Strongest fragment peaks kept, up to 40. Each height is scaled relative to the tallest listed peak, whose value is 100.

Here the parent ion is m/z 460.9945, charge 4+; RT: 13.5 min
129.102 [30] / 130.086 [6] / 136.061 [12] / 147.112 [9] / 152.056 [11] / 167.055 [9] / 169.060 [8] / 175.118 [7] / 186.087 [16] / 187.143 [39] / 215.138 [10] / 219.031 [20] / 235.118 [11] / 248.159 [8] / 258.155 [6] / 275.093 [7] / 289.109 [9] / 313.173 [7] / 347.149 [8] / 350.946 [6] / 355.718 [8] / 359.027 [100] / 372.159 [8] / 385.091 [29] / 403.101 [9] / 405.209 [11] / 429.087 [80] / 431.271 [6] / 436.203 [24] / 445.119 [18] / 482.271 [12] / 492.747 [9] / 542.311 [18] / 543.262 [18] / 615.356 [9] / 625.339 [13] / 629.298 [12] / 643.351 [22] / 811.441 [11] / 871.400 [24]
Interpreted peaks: y1 = 147.112; y5 = 405.209; y7 = 629.298; y9 = 871.400; y9^2+ = 436.203; y10^2+ = 492.747; b2 = 258.155; b6 = 643.351; y1-H2O = 129.102; y1-NH3 = 130.086; b6-H2O = 625.339; b6-H2O^2+ = 313.173; a6 = 615.356
Best hit: TRVGQTLTINQSHGGSGK 99%
Formula: C75H129N27O27
Calculated mass: 1839.9551 Da
Explained intensity: 27%
Protein match: ABC-type sulfate transport system, periplasmic component (CCNA_00288, A0A0H3C475)
Order not fixed by the main ion series: T1-R2, V3-T6, L7-T8, N10-Q11, S12-H13, G14-G17

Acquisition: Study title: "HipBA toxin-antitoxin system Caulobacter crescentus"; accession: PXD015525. Sampled organism(s): Caulobacter vibrioides NA1000. Experimental condition: strain: NA1000; material: cells; genotype: wild type; time: exponential phase; medium: PYE; extract: SCX fraction, IMAC phosphopeptide enrichment. Cleavage enzyme: trypsin. Note that the data were acquired on Q Exactive with HCD fragmentation.